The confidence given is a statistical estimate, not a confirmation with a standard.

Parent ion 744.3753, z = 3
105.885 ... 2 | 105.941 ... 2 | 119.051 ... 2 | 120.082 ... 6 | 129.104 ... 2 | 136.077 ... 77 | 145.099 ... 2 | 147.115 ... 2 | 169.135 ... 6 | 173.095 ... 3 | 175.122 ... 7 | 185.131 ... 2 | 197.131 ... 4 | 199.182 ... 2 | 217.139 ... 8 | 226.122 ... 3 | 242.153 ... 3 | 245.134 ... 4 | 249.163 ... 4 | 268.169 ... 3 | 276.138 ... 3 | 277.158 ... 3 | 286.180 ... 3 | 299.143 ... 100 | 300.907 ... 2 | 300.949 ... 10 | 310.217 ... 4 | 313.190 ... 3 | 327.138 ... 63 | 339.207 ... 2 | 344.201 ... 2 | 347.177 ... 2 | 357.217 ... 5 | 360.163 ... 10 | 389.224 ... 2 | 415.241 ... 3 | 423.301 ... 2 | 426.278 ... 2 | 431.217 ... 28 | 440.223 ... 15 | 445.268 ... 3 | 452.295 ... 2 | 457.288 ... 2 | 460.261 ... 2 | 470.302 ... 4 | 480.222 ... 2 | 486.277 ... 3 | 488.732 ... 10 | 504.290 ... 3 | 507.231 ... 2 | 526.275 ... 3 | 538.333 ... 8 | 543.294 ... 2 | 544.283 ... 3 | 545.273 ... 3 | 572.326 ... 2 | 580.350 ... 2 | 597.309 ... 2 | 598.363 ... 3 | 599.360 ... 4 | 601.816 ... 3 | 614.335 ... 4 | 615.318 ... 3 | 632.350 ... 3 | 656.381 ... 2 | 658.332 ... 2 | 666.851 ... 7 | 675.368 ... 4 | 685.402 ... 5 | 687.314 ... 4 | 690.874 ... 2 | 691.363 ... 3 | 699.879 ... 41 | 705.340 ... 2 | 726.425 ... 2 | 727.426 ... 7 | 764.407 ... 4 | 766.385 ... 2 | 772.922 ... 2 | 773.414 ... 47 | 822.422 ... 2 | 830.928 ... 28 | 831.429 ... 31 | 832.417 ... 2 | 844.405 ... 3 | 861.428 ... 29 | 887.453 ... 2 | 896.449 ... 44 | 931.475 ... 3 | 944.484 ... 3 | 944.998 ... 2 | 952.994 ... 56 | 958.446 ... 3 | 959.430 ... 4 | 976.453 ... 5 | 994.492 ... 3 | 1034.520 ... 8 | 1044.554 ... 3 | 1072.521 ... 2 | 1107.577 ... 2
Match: YYLMDFPVLLN[Deamidated]GETENRR [99%]
Error: +14.0 ppm; Bond coverage: 13 of 17; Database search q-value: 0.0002; Observed mass: 2230.104 Da; Order not shown by the fragments: P7-V8, G12-E13, T14-E15, N16-R17
Fragment ions: 120.08 [imm(F)] | 136.08 [imm(Y)] | 169.14 [int(PV-CO)] | 175.12 [y1] | 197.13 [int(PV)] | 217.14 [int(LM-CO)] | 245.13 [int(LM)] | 249.16 [int(YL-CO)] | 277.16 [int(YL)] | 299.14 [a2] | 310.22 [int(PVL)] | 327.14 [b2] | 344.20 [int(FPV)] | 360.16 [int(LMD)] | 423.30 [int(PVLL)] | 431.22 [y7++] | 440.22 [b3] | 445.27 [y3] | 457.29 [int(FPVL)] | 480.22 [y8-NH3++] | 488.73 [y8++] | 507.23 [int(LMDF)] | 538.33 [int(PVLLN[Deamidated])] | 545.27 [y9++] | 601.82 [y10++] | 658.33 [y5-NH3] | 675.37 [y5] | 690.87 [y12-H2O++] | 691.36 [y12-NH3++] | 699.88 [y12++] | 764.41 [y13-H2O++] | 773.41 [y13++] | 822.42 [y14-NH3++] | 830.93 [y14++] | 831.43 [y14++ isotope] | 844.41 [y7-NH3] | 861.43 [y7] | 896.45 [y15++] | 944.48 [y16-NH3++] | 952.99 [y16++] | 958.45 [y8-H2O] | 959.43 [y8-NH3] | 976.45 [y8] | 1034.52 [y17++] | 1072.52 [y9-NH3]

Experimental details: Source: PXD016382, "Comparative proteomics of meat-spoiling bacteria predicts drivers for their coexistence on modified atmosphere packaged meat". Sample conditions: material: bacterial cells; medium: meat simulation medium; time: exponential growth phase. Proteolytic enzyme: trypsin. Spectra were recorded on Q Exactive HF-X using HCD fragmentation.